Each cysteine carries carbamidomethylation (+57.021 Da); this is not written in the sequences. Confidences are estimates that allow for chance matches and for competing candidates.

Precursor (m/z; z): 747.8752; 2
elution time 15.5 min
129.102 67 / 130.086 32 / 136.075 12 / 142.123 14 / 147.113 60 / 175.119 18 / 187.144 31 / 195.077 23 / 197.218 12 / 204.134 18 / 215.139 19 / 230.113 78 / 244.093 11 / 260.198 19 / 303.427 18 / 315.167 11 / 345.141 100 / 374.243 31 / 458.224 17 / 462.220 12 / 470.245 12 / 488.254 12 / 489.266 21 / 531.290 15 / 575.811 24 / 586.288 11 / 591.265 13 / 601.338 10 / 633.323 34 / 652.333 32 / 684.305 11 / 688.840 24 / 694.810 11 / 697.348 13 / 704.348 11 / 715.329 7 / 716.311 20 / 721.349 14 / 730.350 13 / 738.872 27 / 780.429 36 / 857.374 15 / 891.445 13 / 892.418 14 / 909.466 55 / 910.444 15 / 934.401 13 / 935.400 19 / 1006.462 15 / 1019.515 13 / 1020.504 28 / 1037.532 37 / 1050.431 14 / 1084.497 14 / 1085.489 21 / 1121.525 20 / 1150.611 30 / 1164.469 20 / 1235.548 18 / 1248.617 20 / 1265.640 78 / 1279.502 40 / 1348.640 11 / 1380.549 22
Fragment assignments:
147.113  y1
260.198  y2
374.243  y3
489.266  y4
652.333  y5
780.429  y6
909.466  y7
1037.532  y8
1150.611  y9
575.811  y9^2
1265.640  y10
633.323  y10^2
697.348  y11^2
230.113  b2
345.141  b3
458.224  b4
586.288  b5
715.329  b6
1121.525  b9
1235.548  b10
1348.640  b11
129.102  y1-H2O
130.086  y1-NH3
891.445  y7-H2O
1019.515  y8-H2O
1020.504  y8-NH3
1248.617  y10-NH3
688.840  y11-NH3^2
738.872  parent-H2O^2
244.093  internal-QD
136.075  immonium Y
Candidate: TQDLQEKYDNLK
How sure: very high
Modified residues: none
Elemental formula: C64H103N17O24
Calculated mass: 1493.7362 Da
Explained intensity: 64%
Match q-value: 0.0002
From protein: Spectrin beta chain, non-erythrocytic 1 (SPTBN1, A0A2B4S1X7)
Organism: Stylophora pistillata

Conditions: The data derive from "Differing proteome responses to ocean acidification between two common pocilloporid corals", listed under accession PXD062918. Sampled organism(s): Stylophora pistillata. The study asks how two pocilloporid corals, Stylophora pistillata and Pocillopora damicornis, adjust their proteomes to ocean acidification. Colonies were kept for about two months in seawater at control (~480 ppm), moderate (~940 ppm) or high (~2800 ppm) pCO2, and whole-body tissue was analysed by label-free quantitative proteomics with three or more replicates per species and treatment. Sample conditions: material: whole body tissue; treatment: seawater pCO2 ~940 ppm; time: 62 days; medium: seawater at 28 C; method: Q Exactive HF, label-free. Protease used: trypsin. How were the ions fragmented? By HCD.